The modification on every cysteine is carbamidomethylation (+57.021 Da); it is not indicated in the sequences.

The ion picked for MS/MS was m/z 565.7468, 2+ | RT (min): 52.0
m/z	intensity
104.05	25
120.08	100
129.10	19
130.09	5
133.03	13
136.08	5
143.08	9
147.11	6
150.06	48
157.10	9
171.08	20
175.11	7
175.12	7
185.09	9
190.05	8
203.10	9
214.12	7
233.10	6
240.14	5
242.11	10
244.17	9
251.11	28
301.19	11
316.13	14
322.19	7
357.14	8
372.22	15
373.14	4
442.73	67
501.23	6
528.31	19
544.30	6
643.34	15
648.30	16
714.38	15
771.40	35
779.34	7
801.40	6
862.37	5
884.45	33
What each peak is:
| m/z | ion |
|---|---|
| 104.05 | immonium M |
| 120.08 | immonium F |
| 150.06 | y1 |
| 233.10 | y2-H2O |
| 240.14 | b2-NH3 |
| 242.11 | b4-H2O²⁺ |
| 251.11 | y2 |
| 373.14 | int(QED) |
| 501.23 | b4 |
| 648.30 | b5 |
| 779.34 | b6 |
| 862.37 | b7-H2O |
Possible identities:
  KQEDFMTTM	0.99
Modifications: none
Formula: C47H75N11O17S2
Theoretical neutral mass: 1129.4784 Da
Bonds covered: 5 of 8
Source protein: Spectrin beta chain, non-erythrocytic 1 (SPTBN1, Q01082)
Precursor neutral mass: 1129.479 Da
Cleavage: one end was not made by the enzyme
Order not fixed by the main ion series: K1-D4

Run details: Organism(s): Homo sapiens. Recorded for this sample: material: brain microvessels; extract: tryptic peptides (FASP). Digestion was done with trypsin. The instrument in this experiment was Q Exactive HF; ions were fragmented by HCD.